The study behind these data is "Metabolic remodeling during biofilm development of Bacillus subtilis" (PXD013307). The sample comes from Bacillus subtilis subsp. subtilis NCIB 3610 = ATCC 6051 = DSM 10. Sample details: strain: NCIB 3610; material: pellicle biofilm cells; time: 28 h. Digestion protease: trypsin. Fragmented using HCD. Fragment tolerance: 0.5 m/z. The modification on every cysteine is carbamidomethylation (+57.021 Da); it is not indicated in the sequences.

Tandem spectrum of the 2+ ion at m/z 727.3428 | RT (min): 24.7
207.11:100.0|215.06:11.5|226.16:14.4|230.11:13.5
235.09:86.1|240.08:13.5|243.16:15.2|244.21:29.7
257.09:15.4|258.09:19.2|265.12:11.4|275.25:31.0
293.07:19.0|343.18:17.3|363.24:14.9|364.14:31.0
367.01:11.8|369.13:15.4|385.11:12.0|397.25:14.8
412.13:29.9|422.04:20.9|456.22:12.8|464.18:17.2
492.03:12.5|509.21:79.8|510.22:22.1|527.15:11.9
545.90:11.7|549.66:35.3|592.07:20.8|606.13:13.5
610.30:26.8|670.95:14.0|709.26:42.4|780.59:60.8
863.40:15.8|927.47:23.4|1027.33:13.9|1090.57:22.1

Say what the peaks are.
275.25 [y2 +QK] | 412.13 [y3 +H] | 610.30 [y5 +TP] | 780.59 [y7 +GL] | 927.47 [y8 +M(ox)] | 464.18 [y8++] | 1090.57 [y9 +Y] | 545.90 [y9++] | 235.09 [b2 +AY] | 364.14 [b3 +E] | 527.15 [b4 +Y] | 257.09 [y2-H2O] | 258.09 [y2-NH3] | 207.11 [a2] | 509.21 [y4 or b4-H2O]

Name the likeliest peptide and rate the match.
AYEYM(ox)GLTPHQK (99%)

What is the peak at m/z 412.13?
For m/z 412.13, the assignment is y3: the last 3 residues (HQK), charge 1+.

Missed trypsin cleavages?
None.

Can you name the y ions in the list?
y2, y3, y5, y7, y8 and y9.